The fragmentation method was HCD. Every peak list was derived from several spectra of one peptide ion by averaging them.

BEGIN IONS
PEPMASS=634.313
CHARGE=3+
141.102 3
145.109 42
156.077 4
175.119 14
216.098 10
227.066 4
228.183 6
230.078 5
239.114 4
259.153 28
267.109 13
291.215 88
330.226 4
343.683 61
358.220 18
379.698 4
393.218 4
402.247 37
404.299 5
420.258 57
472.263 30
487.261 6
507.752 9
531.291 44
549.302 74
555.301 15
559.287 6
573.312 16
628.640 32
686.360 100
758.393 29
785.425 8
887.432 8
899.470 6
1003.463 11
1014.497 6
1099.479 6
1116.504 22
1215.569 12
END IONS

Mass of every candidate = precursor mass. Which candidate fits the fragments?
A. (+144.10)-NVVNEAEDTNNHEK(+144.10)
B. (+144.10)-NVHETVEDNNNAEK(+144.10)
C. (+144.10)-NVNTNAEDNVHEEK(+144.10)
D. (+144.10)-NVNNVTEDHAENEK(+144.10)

(+144.10)-NVNTNAEDNVHEEK(+144.10) (C). Matched b and y ions per candidate: 7 for A, 4 for B, 18 for C and 5 for D.

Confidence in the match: 99%
Peak assignments: 291.215 [y1], 420.258 [y2], 549.302 [y3], 686.360 [y4], 343.683 [y4++], 785.425 [y5], 393.218 [y5++], 899.470 [y6], 1014.497 [y7], 507.752 [y7++], 259.153 [b1], 358.220 [b2], 472.263 [b3], 573.312 [b4], 758.393 [b6], 887.432 [b7], 1116.504 [b9], 1215.569 [b10], 402.247 [y2-H2O], 531.291 [y3-H2O], 555.301 [b4-H2O], 1099.479 [b9-NH3], 330.226 [a2], 628.640 [p-NH3+++], 216.098 [internal NT], 230.078 [internal DN], 239.114 [internal HE-CO], 267.109 [internal HE], 145.109 [intact tag]